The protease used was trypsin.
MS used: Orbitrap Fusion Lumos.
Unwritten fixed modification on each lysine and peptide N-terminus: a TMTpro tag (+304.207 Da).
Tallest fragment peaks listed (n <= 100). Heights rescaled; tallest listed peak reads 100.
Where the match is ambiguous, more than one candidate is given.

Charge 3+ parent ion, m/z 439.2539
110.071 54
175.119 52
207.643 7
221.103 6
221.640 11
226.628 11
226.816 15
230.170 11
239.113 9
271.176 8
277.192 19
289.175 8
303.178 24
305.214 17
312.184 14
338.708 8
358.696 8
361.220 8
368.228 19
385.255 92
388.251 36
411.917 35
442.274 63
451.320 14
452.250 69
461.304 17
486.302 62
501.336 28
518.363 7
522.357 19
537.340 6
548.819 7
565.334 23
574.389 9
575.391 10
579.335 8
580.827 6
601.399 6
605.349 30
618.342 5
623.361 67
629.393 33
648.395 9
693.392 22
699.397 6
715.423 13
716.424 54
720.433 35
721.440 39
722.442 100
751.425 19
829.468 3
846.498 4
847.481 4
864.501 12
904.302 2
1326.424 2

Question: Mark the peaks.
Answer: 385.255 (y3); 452.250 (b1); 623.361 (y5); 486.302 (y4); 110.071 (immonium H); 175.119 (y1); 629.393 (b3-CH4SO); 605.349 (y5-H2O); 501.336 (b2-CH4SO); 303.178 (y5-H2O++); 565.334 (b2); 693.392 (b3); 368.228 (y3-NH3); 751.425 (y6); 305.214 (intact tag); 312.184 (y5++); 864.501 (y7); 239.113 (internal-HT); 271.176 (y2-NH3); 221.103 (internal-HT-H2O); 537.340 (a2); 847.481 (y7-NH3); 846.498 (y7-H2O)

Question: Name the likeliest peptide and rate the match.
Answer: M(ox)LQHTPIR (0.99)